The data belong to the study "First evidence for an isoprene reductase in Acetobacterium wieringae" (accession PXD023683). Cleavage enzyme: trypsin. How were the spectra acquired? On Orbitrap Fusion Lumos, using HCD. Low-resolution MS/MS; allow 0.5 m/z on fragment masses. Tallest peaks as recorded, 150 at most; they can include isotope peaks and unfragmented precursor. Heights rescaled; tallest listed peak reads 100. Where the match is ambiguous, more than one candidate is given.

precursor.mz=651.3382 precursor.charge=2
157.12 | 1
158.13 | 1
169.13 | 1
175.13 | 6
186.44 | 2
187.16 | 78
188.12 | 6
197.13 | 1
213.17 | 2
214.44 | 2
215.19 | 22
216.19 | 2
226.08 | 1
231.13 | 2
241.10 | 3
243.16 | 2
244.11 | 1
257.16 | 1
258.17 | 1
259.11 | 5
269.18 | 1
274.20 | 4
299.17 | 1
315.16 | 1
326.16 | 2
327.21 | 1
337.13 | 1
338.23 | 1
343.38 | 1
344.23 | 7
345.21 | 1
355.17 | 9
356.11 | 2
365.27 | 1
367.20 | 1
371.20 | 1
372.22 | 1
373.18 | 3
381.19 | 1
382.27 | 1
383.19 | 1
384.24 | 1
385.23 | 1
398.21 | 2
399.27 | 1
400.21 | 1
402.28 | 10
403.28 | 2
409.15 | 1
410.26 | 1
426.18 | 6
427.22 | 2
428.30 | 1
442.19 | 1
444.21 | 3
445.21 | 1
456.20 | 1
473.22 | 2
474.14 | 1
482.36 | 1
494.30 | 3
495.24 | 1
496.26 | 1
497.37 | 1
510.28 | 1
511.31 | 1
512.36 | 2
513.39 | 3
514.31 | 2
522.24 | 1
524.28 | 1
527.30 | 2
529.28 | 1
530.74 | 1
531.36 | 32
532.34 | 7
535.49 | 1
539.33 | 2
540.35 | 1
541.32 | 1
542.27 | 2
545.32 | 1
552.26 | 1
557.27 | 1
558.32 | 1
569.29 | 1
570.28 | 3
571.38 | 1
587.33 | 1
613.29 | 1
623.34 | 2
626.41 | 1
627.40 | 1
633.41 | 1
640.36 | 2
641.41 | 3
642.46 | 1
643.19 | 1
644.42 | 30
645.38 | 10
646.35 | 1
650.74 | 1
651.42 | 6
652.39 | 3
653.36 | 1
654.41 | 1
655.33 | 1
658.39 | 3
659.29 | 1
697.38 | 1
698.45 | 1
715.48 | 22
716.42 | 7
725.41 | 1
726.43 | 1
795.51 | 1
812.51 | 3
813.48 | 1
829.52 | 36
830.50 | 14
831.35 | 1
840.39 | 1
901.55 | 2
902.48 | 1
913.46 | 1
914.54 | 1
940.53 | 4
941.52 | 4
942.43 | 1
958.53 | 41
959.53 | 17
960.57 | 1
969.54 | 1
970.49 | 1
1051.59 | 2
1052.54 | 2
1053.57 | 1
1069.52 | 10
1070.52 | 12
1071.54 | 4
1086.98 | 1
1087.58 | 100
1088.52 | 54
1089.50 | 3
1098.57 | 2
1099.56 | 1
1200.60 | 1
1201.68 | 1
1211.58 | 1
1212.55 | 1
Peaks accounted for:
* 175.13 = y1
* 274.20 = y2
* 402.28 = y3
* 531.36 = y4
* 644.42 = y5
* 715.48 = y6
* 829.52 = y7
* 958.53 = y8
* 1087.58 = y9
* 215.19 = b2
* 344.23 = b3
* 473.22 = b4
* 658.39 = b6
* 513.39 = y4-H2O
* 812.51 = y7-NH3
* 940.53 = y8-H2O
* 1069.52 = y9-H2O
* 1070.52 = y9-NH3
* 326.16 = b3-H2O
* 570.28 = b5-NH3
* 640.36 = b6-H2O
* 641.41 = b6-NH3
* 187.16 = a2
* 403.28 = y3 M+1
* 474.14 = b4 M+1
* 532.34 = y4 M+1
* 571.38 = b5-NH3 M+1
* 642.46 = b6-NH3 M+1
* 645.38 = y5 M+1
* 659.29 = b6 M+1
* 716.42 = y6 M+1
* 813.48 = y7-NH3 M+1
* 830.50 = y7 M+1
* 959.53 = y8 M+1
* 1071.54 = y9-NH3 M+1
* 1088.52 = y9 M+1
Peptide matches:
1. TIEENAIEQVR (prob. 0.99)
Modified residues: none; Precursor mass error: -0.3 ppm; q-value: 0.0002; Residues whose order the peaks leave open: T1-I2